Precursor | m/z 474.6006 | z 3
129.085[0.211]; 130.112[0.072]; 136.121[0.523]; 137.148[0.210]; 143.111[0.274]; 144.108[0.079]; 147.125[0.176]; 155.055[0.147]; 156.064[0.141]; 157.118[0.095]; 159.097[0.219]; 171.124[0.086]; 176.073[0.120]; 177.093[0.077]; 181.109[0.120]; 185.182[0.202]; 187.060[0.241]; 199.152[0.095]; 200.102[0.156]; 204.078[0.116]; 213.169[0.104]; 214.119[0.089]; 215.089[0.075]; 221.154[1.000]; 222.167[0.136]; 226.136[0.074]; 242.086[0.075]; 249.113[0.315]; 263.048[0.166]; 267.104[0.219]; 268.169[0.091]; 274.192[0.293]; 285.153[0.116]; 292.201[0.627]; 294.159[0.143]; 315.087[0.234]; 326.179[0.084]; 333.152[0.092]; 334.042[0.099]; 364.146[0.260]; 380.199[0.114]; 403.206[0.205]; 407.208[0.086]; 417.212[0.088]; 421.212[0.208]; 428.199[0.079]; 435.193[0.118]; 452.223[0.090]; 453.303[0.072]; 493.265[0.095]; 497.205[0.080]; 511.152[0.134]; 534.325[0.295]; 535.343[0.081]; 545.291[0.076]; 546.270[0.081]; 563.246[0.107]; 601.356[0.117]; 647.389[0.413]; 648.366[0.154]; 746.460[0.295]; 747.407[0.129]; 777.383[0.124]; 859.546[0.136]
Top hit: TFDAQIVIIEHK(+8.01) (99%)
Modifications: a heavy SILAC label on K12
Formula: C59[13C]6H104N14[15N]2O19
Calculated monoisotopic mass: 1420.7806 Da
Cleavages seen: 8 of 11
Species: Homo sapiens
Observed mass: 1420.780 Da
Matched peaks: 249.113 -> b2+ | 364.146 -> b3+ | 403.206 -> y3-H2O+ | 421.212 -> y3+ | 435.193 -> b4+ | 534.325 -> y4+ | 563.246 -> b5+ | 647.389 -> y5+ | 746.460 -> y6+ | 859.546 -> y7+

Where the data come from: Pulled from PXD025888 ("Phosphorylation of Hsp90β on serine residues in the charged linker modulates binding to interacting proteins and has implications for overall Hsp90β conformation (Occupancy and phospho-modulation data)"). Origin (species): Homo sapiens. The peptides were measured on Orbitrap Fusion.